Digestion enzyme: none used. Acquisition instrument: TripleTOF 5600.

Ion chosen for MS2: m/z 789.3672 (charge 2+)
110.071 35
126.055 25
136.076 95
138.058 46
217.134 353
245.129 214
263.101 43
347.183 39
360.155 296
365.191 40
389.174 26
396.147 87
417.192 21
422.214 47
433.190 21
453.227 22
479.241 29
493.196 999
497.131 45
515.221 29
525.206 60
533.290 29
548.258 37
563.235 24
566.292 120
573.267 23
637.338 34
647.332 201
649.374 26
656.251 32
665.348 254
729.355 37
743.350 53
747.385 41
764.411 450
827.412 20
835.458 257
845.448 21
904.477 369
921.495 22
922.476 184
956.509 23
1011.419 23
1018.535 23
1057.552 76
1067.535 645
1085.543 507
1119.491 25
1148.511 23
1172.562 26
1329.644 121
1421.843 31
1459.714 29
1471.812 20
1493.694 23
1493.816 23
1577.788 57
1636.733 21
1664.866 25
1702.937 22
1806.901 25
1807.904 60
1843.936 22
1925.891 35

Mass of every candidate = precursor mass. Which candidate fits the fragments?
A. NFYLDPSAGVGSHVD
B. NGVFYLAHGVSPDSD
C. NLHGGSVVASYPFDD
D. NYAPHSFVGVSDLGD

Option: C; peptide: NLHGGSVVASYPFDD. The matched b and y ions number 0 for A, 0 for B, 12 for C and 0 for D.

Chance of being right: 0.99
Labelled peaks:
- 396.147: y3
- 493.196: y4
- 656.251: y5
- 365.191: b3
- 422.214: b4
- 479.241: b5
- 665.348: b7
- 764.411: b8
- 835.458: b9
- 922.476: b10
- 1085.543: b11
- 1329.644: b13
- 347.183: b3-H2O
- 548.258: b6-H2O
- 647.332: b7-H2O
- 747.385: b8-NH3
- 904.477: b10-H2O
- 453.227: b10-NH3 2+
- 1067.535: b11-H2O
- 1057.552: a11
- 217.134: internal PF-CO
- 245.129: internal PF
- 360.155: internal PFD
- 110.071: immonium H
- 136.076: immonium Y